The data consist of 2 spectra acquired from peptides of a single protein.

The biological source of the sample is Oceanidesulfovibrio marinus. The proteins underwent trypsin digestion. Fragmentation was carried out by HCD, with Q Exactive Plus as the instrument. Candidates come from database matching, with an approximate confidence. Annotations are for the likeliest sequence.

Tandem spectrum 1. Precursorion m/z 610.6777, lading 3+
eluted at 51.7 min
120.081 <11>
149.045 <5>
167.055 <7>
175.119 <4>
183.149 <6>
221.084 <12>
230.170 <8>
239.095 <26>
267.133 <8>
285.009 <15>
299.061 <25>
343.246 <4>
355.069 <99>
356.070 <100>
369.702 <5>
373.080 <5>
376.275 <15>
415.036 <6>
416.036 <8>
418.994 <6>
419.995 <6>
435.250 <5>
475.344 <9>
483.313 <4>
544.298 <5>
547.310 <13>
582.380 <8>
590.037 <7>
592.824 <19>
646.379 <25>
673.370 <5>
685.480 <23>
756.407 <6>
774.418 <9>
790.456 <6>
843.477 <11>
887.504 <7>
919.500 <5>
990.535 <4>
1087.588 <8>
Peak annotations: y1 +R (175.119) | y7 (790.456) | y8 +E (919.500) | y9 +A (990.535) | y10 +P (1087.588) | y10^2 (544.298) | y11^2 +P (592.824) | b3 +[+229.1629]-M[+15.9949]GL (547.310) | b4 +V (646.379) | b3-64 (483.313) | b4-64 (582.380) | F immonium (120.081) | intact tag (230.170)
Top candidate: [+229.1629]-M[+15.9949]GLVPPAEGFLQGLR - firm

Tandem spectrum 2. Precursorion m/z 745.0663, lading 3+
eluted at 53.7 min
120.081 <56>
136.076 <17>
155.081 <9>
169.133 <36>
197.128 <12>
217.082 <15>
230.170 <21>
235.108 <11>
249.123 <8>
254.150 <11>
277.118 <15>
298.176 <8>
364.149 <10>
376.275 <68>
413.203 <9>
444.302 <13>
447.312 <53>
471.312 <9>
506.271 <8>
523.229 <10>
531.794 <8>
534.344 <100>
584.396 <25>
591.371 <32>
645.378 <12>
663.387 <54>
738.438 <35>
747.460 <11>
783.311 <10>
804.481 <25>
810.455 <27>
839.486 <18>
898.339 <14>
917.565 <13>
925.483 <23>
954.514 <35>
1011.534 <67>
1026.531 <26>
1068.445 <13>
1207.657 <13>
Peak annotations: y1 +K[+229.1629] (376.275) | y2 +A (447.312) | y3 +S (534.344) | y4 +E (663.387) | y5 +F (810.455) | y6 +D (925.483) | y7 +T (1026.531) | b2 +[+229.1629]-TL (444.302) | b3 +F (591.371) | b4 +F (738.438) | b5 +T (839.486) | b6 +D (954.514) | b7 +G (1011.534) | b9 +PV (1207.657) | y4-18 (645.378) | int. GP (155.081) | int. PV-28 (169.133) | int. PV (197.128) | int. TD (217.082) | int. FT (249.123) | int. GPV (254.150) | int. FE (277.118) | int. PVT (298.176) | int. FTD (364.149) | int. PVTD (413.203) | F immonium (120.081) | intact tag (230.170)
Top candidate: [+229.1629]-TLFFTDGPVTDFESAK[+229.1629] - firm

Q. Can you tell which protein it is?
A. Glutamate-1-semialdehyde 2,1-aminomutase (hemL, A0A6P1ZE28).

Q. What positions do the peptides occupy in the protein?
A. MGLVPPAEGFLQGLR (210-224), TLFFTDGPVTDFESAK (355-370).

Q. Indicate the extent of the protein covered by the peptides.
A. The peptides include 31 of the 422 residues of the protein (7%).